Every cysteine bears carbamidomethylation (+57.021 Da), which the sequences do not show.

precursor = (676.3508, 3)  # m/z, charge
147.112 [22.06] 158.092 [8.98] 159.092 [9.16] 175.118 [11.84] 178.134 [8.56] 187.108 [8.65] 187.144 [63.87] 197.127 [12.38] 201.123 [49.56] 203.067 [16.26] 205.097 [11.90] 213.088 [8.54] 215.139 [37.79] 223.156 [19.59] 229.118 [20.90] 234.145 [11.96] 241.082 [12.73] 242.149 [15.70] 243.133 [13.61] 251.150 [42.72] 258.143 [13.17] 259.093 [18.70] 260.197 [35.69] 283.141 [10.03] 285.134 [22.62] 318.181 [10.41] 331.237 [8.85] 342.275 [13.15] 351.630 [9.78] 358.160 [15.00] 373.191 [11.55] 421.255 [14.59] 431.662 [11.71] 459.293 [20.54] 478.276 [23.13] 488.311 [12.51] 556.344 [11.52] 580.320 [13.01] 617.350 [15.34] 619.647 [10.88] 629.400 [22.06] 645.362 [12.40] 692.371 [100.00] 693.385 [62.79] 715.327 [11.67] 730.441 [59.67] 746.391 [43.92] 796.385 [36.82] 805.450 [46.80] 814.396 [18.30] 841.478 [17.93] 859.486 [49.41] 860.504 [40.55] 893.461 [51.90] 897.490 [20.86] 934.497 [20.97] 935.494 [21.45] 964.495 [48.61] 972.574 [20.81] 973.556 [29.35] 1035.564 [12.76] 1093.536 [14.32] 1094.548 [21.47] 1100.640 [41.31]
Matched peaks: 147.11 [y1] | 260.20 [y2] | 488.31 [y4] | 617.35 [y5] | 746.39 [y6] | 893.46 [y7] | 964.50 [y8] | 1093.54 [y9] | 251.15 [b2] | 421.26 [b4] | 478.28 [b5] | 692.37 [b7] | 805.45 [b8] | 934.50 [b9] | 223.16 [a2] | 358.16 [int DLE] | 935.49 [b9 M+1]
Call: HIGIGVDLEEAFEEEVLK
Reliability: secure
Modifications: none
Elemental formula: C91H143N21O31
Backbone bonds with an ion: 13 of 17
Protein: VWFA domain-containing protein (MEDL_41568, A0A8S3T3Z8)
Taxon: Mytilus edulis
Residues whose order the peaks leave open: H1-I2, G3-I4, V6-D7, E15-V16

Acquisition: Sample species: Mytilus edulis. The study tests how isolated mitochondria of the blue mussel respond to acute hypoxia-reoxygenation stress (10 min anoxia then 15 min reoxygenation) compared with normoxic controls. Enriched mitochondrial phosphoproteins were analysed by label-free LC-MS/MS in five biological replicates per condition. Recorded for this sample: material: digestive gland mitochondria; extract: phosphoprotein enrichment; treatment: hypoxia-reoxygenation (10 min anoxia, 15 min reoxygenation). The protease used was trypsin. Note that the instrument was Q Exactive.